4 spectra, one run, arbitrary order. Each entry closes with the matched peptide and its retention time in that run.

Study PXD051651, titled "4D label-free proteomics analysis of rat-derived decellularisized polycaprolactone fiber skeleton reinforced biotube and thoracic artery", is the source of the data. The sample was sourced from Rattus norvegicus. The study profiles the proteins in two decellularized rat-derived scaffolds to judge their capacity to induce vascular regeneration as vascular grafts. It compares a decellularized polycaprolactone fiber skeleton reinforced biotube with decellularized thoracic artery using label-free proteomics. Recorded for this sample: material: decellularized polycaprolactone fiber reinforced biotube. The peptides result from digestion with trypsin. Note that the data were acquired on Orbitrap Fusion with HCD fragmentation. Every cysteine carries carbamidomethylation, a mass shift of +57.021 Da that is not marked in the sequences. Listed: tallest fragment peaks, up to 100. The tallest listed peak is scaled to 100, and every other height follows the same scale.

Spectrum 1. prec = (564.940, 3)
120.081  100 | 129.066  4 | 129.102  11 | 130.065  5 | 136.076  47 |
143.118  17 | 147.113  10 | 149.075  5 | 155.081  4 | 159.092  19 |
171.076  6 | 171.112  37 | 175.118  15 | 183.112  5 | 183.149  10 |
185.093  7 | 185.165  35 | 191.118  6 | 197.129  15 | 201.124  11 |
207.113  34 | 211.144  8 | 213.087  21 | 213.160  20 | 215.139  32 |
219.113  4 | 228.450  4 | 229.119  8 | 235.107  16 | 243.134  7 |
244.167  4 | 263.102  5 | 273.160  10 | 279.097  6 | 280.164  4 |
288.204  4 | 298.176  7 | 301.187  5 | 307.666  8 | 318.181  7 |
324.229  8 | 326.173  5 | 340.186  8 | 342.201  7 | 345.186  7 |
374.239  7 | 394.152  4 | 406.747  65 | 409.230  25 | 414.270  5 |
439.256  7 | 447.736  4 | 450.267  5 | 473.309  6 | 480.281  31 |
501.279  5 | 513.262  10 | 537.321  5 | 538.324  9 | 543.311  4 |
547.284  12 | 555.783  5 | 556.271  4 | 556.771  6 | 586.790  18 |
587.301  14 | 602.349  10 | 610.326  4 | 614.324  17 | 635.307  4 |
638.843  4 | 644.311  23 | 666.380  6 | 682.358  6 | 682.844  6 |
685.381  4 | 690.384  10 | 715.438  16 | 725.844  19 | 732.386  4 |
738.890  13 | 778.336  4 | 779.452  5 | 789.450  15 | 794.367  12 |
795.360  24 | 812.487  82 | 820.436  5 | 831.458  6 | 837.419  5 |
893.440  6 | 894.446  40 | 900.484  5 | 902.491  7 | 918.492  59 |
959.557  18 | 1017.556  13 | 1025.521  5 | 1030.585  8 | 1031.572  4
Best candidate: EIYDFMDELKPHR [secure, 99%]
Peak annotations: 175.118 = y1, 409.230 = y3, 537.321 = y4, 779.452 = y6, 447.736 = y7++, 1025.521 = y8, 513.262 = y8++, 586.790 = y9++, 644.311 = y10++, 725.844 = y11++, 243.134 = b2, 635.307 = y10-H2O++, 215.139 = a2, 120.081 = F immonium, 136.076 = Y immonium
Probably co-isolated: IVEVFEIGPK [z=2] - 147.113 = y1, 213.160 = b2, 244.167 = y2, 301.187 = y3, 342.201 = b3, 414.270 = y4, 543.311 = y5, 690.384 = y6, 789.450 = y7, 918.492 = y8, 1017.556 = y9
Eluted at 68.4 min

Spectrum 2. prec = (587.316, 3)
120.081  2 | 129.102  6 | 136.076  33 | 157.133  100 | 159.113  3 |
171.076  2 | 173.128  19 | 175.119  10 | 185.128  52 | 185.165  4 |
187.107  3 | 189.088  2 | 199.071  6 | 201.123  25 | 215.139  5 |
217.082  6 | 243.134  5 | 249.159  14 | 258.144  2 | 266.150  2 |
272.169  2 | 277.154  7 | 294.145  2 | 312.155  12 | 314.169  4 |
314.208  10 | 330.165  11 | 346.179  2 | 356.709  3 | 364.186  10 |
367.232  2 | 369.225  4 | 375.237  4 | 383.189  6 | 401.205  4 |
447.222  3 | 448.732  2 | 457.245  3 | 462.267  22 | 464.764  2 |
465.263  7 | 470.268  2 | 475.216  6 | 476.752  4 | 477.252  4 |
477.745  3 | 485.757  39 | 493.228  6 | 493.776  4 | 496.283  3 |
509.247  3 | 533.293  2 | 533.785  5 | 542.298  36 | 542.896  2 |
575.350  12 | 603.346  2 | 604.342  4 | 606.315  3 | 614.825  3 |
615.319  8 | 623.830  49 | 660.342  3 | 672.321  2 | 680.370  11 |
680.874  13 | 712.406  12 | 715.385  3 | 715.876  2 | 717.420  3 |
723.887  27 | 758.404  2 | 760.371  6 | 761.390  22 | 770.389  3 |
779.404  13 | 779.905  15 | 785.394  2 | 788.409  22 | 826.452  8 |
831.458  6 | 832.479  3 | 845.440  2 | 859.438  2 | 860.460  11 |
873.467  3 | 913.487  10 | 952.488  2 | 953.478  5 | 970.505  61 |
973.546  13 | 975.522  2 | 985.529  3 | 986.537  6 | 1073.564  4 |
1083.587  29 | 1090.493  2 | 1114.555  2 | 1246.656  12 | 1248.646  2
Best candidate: ALESLYLGSNHISSIR [secure, 99%]
Peak annotations: 175.119 = y1, 375.237 = y3, 462.267 = y4, 575.350 = y5, 712.406 = y6, 356.709 = y6++, 826.452 = y7, 913.487 = y8, 457.245 = y8++, 970.505 = y9, 485.757 = y9++, 1083.587 = y10, 542.298 = y10++, 1246.656 = y11, 623.830 = y11++, 680.370 = y12++, 723.887 = y13++, 788.409 = y14++, 185.128 = b2, 314.169 = b3, 401.205 = b4, 448.732 = y8-NH3++, 952.488 = y9-H2O, 953.478 = y9-NH3, 476.752 = y9-H2O++, 533.293 = y10-H2O++, 533.785 = y10-NH3++, 614.825 = y11-H2O++, 615.319 = y11-NH3++, 779.404 = y14-H2O++, 383.189 = b4-H2O, 157.133 = a2, 173.128 = int(SL-CO), 189.088 = int(ES-CO), 199.071 = int(ES-H2O), 201.123 = int(SL), 215.139 = int(LE-CO), 217.082 = int(ES), 243.134 = int(LE), 249.159 = int(LY-CO), 258.144 = int(LGS), 277.154 = int(LY), 312.155 = int(LES-H2O), 330.165 = int(LES), 364.186 = int(SLY), 493.228 = int(ESLY), 136.076 = Y immonium, 477.252 = y9-H2O++ iso1, 680.874 = y12++ iso1, 779.905 = y14-H2O++ iso1
Eluted at 56.5 min

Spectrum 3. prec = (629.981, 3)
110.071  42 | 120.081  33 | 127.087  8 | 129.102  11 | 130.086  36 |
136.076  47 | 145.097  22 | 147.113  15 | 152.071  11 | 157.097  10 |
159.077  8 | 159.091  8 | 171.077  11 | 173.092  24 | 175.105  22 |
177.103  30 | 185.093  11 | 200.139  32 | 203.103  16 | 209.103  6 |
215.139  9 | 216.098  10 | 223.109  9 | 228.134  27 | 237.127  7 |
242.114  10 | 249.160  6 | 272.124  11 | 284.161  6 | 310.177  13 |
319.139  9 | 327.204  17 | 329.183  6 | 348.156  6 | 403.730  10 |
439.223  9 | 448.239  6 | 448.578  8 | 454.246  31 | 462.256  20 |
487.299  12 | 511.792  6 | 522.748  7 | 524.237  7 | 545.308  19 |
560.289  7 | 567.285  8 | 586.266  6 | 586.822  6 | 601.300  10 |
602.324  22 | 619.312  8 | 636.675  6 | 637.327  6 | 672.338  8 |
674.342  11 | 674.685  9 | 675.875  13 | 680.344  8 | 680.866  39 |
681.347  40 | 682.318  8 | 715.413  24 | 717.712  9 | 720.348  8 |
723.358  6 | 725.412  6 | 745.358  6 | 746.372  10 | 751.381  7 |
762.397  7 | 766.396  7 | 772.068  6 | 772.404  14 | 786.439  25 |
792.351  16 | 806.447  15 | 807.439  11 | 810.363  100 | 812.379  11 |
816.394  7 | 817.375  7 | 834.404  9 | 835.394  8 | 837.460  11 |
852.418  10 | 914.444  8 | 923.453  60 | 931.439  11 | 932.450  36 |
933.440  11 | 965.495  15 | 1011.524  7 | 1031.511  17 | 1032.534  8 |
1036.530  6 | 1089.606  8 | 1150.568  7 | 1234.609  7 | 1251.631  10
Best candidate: ATSYTITNLIENQEYK [secure, 99%]
Peak annotations: 147.113 = y1, 310.177 = y2, 439.223 = y3, 567.285 = y4, 810.363 = y6, 923.453 = y7, 1036.530 = y8, 1150.568 = y9, 1251.631 = y10, 173.092 = b2, 524.237 = b5, 637.327 = b6, 852.418 = b8, 965.495 = b9, 129.102 = y1-H2O, 130.086 = y1-NH3, 792.351 = y6-H2O, 1234.609 = y10-NH3, 674.342 = y11-NH3++, 242.114 = b3-H2O, 619.312 = b6-H2O, 720.348 = b7-H2O, 834.404 = b8-H2O, 835.394 = b8-NH3, 145.097 = a2, 329.183 = int(ITN), 136.076 = Y immonium
Eluted at 71.1 min

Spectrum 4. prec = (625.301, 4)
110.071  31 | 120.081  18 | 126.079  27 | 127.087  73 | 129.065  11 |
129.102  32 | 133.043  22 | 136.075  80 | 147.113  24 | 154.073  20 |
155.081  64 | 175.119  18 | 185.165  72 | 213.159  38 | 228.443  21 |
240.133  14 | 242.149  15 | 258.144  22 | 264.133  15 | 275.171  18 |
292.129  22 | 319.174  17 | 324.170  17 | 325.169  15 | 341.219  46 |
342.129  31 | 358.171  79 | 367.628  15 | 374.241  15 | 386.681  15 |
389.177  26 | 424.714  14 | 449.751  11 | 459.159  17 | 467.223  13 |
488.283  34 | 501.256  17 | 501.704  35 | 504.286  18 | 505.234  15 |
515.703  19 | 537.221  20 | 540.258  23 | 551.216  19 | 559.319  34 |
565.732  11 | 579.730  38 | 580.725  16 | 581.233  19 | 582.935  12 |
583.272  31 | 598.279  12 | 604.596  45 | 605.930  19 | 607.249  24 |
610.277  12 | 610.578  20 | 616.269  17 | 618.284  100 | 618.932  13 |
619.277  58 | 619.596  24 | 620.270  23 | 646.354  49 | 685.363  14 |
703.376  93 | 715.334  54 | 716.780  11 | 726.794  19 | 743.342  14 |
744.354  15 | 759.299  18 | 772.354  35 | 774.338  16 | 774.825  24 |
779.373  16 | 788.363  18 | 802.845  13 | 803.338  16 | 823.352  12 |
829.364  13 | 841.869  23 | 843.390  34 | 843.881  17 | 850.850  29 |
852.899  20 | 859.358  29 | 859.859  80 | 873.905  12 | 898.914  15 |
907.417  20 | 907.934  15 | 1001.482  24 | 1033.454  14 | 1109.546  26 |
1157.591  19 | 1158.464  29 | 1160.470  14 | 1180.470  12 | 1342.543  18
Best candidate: VLQYYQECEKPEDLGSANVQK [secure, 99%]
Peak annotations: 147.113 = y1, 275.171 = y2, 374.241 = y3, 488.283 = y4, 559.319 = y5, 646.354 = y6, 703.376 = y7, 1157.591 = y11, 213.159 = b2, 341.219 = b3, 504.286 = b4, 841.869 = b13++, 129.102 = y1-H2O, 258.144 = y2-NH3, 685.363 = y7-H2O, 779.373 = y14-NH3++, 843.390 = y15-H2O++, 843.881 = y15-NH3++, 907.417 = b7-NH3, 185.165 = a2, 342.129 = int(PED), 133.043 = C(cam) immonium, 136.075 = Y immonium
Eluted at 38.0 min